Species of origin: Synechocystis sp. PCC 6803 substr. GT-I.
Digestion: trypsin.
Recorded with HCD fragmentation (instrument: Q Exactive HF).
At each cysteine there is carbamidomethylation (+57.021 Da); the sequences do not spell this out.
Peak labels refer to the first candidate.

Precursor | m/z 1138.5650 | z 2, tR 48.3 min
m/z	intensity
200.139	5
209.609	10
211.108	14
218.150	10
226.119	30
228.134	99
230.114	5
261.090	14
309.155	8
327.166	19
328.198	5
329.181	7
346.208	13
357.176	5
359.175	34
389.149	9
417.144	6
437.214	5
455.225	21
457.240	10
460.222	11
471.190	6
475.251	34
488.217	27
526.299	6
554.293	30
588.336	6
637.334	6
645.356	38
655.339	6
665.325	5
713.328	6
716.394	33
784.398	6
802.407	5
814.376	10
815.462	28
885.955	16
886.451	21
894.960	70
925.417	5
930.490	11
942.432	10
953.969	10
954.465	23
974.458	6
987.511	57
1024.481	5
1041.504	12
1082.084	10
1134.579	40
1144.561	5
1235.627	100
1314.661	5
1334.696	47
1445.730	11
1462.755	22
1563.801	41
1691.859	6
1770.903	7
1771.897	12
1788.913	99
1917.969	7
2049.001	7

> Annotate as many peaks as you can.
y2+ +AK = 218.150; y3+ +Q = 346.208; y4+ +E = 475.251; y5+ +I = 588.336; y6+ +G = 645.356; y7+ +A = 716.394; y8+ +V = 815.462; y9+ +D = 930.490; y10+ +G = 987.511; y11+ +F = 1134.579; y12+ +T = 1235.627; y13+ +V = 1334.696; y14+ +Q = 1462.755; y15+ +T = 1563.801; y16+ +Q = 1691.859; y17+ +P = 1788.913; y17++ = 894.960; y18+ +E = 1917.969; y19+ +M = 2049.001; b2+ +VQ = 228.134; b3+ +M = 359.175; b4+ +E = 488.217; b6+ +PQ = 713.328; b7+ +T = 814.376; b8+ +Q = 942.432; b9+ +V = 1041.504; y3-H2O+ = 328.198; y3-NH3+ = 329.181; y4-H2O+ = 457.240; y14-NH3+ = 1445.730; y17-H2O+ = 1770.903; y17-NH3+ = 1771.897; y17-H2O++ = 885.955; y17-NH3++ = 886.451; b2-NH3+ = 211.108; b4-NH3+ = 471.190; b8-NH3+ = 925.417; b9-NH3+ = 1024.481; a2+ = 200.139; a4+ = 460.222; internal PQ = 226.119; internal QT = 230.114; internal ME = 261.090; internal PQT-H2O = 309.155; internal PQT = 327.166; internal QME = 389.149; internal PQTQ = 455.225; internal PQTQV = 554.293; internal PQTQVT = 655.339

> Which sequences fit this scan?
- VQMEPQTQVTFGDVAGIEQAK [0.99]

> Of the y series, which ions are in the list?
y2, y3, y4, y5, y6, y7, y8, y9, y10, y11, y12, y13, y14, y15, y16, y17, y18 and y19.

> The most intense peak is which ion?
The ion y12+ accounts for m/z 1235.627: the last 12 residues (TFGDVAGIEQAK), charge 1+.

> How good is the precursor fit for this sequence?
The m/z should be 1138.5650 in theory, so the error is 0.0 ppm.